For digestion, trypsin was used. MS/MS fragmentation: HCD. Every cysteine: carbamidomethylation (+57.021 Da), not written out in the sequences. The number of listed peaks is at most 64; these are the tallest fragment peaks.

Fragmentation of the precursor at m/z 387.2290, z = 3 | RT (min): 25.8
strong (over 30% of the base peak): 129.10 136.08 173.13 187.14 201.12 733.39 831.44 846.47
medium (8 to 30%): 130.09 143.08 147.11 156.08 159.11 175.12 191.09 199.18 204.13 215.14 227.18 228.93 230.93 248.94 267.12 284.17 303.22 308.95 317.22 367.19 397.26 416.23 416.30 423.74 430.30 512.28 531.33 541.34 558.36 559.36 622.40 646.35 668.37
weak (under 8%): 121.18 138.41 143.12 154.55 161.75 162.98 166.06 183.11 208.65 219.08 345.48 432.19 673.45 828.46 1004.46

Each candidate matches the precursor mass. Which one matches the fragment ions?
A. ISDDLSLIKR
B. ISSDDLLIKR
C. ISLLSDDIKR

Choice C, ISLLSDDIKR. Matches among the b and y ions: 5 for A, 5 for B and 11 for C.

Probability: 99%
Ions assigned:
a_2 173.13
y_1 175.12
b_2-H2O 183.11
internal LL-CO 199.18
b_2 201.12
y_3^2 208.65
internal LL 227.18
y_2 303.22
y_6^2 367.19
y_3 416.30
y_7^2 423.74
y_4 531.33
y_5 646.35
y_6 733.39
y_7-H2O 828.46
y_7 846.47